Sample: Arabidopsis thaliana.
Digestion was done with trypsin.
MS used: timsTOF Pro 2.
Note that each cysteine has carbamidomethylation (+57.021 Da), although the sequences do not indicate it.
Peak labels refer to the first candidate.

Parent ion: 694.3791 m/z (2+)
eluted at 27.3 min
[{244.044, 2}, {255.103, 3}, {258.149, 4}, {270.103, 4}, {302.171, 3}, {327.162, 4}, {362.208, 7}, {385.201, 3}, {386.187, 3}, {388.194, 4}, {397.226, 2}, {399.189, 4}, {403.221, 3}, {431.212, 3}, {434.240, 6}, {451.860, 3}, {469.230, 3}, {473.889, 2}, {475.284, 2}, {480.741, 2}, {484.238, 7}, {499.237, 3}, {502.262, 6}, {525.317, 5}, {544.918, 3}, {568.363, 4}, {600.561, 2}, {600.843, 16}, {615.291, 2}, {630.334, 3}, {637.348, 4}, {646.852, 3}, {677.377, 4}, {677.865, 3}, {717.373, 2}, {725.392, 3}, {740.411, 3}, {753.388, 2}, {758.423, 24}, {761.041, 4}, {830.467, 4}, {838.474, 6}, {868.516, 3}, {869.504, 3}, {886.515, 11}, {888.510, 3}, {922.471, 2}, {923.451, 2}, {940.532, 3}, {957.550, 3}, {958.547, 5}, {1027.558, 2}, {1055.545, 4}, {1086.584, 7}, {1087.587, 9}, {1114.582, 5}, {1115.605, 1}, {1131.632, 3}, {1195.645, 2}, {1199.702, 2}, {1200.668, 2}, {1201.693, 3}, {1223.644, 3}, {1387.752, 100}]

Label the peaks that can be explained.
362.208 y3, 475.284 y4, 758.423 y6, 886.515 y7, 957.550 y8, 1086.584 y9, 1199.702 y10, 302.171 b3, 431.212 b4, 630.334 b6, 258.149 y2-NH3, 740.411 y6-H2O, 868.516 y7-H2O, 869.504 y7-NH3, 940.532 y8-NH3, 484.238 b5-H2O, 1223.644 b11-H2O, 403.221 a4, 1387.752 parent, 397.226 internal PWI, 525.317 internal KPWI, 1087.587 y9 M+1

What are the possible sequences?
STLEAKPWISQK
ID confidence: 99%

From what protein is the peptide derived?
Small ribosomal subunit protein cS23z (At1g68590, Q9SX22), residues 129 to 140 (shared; other genes: 1).